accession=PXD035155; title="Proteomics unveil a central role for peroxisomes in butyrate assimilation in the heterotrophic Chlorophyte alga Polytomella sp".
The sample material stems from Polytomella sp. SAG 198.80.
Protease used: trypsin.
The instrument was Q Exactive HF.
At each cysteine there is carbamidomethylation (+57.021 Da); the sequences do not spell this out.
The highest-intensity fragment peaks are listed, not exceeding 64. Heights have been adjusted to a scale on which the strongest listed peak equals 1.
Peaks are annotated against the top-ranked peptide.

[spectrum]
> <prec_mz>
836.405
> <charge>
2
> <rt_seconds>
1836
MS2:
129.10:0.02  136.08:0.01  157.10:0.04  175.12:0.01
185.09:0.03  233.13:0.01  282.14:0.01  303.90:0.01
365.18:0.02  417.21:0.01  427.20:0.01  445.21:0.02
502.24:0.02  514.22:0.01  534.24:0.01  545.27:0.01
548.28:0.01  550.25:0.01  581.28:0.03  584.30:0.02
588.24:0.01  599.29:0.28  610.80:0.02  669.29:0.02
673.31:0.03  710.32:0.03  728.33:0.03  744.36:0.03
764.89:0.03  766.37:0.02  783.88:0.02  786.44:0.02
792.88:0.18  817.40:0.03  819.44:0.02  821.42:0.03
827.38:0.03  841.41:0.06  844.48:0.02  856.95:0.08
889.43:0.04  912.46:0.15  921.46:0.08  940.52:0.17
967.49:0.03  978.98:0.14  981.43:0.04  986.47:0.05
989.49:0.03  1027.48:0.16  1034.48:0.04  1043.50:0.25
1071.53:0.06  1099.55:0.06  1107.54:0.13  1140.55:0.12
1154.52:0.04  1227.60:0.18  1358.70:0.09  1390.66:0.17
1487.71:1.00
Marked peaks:
m/z 365.18: y3 +MSK
m/z 502.24: y4 +H
m/z 599.29: y5 +P
m/z 728.33: y6 +E
m/z 841.41: y7 +L
m/z 912.46: y8 +A
m/z 1027.48: y9 +D
m/z 1227.60: y11 +SL
m/z 1390.66: y12 +Y
m/z 1487.71: y13 +P
m/z 744.36: y13²⁺
m/z 792.88: y14²⁺ +P
m/z 185.09: b2 +SP
m/z 282.14: b3 +P
m/z 445.21: b4 +Y
m/z 129.10: y1-H2O
m/z 581.28: y5-H2O
m/z 710.32: y6-H2O
m/z 783.88: y14-H2O²⁺
m/z 514.22: b5-H2O
m/z 157.10: a2
m/z 417.21: a4
m/z 673.31: internal PPYSLD
m/z 136.08: imm Y
First choice: SPPYSLDALEPHMSK
Reliability: 0.99
Also possible: none close
PTMs: none | Monoisotopic mass: 1670.7974 Da | Matched intensity: 58% | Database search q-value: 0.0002 | Protein: superoxide dismutase (PPAR00522_LOCUS9956, A0A7S0YFL5) | Residues: 35-49 | Precursor neutral mass: 1670.795 Da | Residues whose order the peaks leave open: S5-L6, M13-K15